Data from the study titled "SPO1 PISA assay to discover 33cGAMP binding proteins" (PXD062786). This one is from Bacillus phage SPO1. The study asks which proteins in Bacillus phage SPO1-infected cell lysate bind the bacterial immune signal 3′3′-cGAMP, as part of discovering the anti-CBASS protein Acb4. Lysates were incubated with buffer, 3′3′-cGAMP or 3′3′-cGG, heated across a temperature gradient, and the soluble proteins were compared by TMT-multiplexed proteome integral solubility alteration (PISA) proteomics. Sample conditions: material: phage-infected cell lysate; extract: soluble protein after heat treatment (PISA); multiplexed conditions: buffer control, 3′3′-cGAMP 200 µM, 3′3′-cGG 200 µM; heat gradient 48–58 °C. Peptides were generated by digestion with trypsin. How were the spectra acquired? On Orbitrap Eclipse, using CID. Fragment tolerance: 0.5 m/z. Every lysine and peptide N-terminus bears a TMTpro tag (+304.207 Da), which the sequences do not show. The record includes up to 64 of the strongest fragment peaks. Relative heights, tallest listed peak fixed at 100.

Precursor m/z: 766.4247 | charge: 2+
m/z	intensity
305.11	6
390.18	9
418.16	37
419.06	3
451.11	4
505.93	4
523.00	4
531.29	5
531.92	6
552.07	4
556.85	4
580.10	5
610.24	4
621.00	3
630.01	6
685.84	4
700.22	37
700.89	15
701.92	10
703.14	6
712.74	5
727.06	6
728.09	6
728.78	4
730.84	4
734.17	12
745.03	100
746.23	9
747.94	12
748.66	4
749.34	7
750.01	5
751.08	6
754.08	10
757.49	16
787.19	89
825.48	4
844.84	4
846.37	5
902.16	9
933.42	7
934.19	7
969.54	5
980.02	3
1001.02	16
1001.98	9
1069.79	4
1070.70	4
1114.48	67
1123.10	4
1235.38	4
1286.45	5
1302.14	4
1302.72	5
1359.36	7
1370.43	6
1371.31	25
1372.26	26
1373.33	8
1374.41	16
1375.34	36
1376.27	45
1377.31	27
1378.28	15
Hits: {"IIVDTYGGYAR": 0.99}
PTMs: only the fixed ones | Formula: C64[13C]7H111N15[15N]2O20 | Monoisotopic mass: 1530.8367 Da | Explained intensity: 46%
Fragment matches: b4 = 745.03, y7 = 787.19, y10 = 1114.48, b1 = 418.16, y9 = 1001.02, prec-H2O^2 = 757.49, a1 = 390.18, b4 13C = 746.23, y9 13C = 1001.98, y8 = 902.16, b9 = 1286.45, b2 = 531.29, b5 = 846.37, y5 = 523.00, b1 13C = 419.06